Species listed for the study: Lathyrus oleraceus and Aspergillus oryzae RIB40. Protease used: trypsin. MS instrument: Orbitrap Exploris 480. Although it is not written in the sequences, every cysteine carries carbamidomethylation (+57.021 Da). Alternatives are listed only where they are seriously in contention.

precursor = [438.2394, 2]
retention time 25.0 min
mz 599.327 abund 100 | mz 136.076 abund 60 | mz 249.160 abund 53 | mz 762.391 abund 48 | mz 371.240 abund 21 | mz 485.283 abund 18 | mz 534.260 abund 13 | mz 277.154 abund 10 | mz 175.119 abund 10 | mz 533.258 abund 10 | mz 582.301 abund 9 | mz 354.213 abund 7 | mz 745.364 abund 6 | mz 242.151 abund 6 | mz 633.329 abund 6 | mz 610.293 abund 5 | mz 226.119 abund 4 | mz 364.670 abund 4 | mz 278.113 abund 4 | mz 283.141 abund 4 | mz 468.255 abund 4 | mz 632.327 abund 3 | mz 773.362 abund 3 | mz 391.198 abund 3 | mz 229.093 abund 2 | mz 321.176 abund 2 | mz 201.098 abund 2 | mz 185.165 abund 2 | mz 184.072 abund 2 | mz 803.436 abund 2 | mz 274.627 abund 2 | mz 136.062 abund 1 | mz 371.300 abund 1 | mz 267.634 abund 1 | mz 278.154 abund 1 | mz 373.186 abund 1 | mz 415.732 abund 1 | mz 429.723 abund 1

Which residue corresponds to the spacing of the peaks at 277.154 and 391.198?
The residue mass of asparagine (N) is 114.043, which matches the gap of 114.044.

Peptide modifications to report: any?
None.

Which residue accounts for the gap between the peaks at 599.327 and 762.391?
The gap amounts to 163.064; the matching residue is tyrosine (Y) at residue mass 163.063.

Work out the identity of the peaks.
136.076 Y immonium, 175.119 y1, 201.098 internal-NN-CO, 229.093 internal-NN, 249.160 a2, 277.154 b2, 278.113 internal-YN, 354.213 y3-NH3, 371.240 y3, 373.186 b3-H2O, 391.198 b3, 429.723 p-NH3²⁺, 468.255 y4-NH3, 485.283 y4, 582.301 y5-NH3, 599.327 y5, 745.364 y6-NH3, 762.391 y6

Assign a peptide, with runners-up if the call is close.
{"LYNNPVR": "99%"}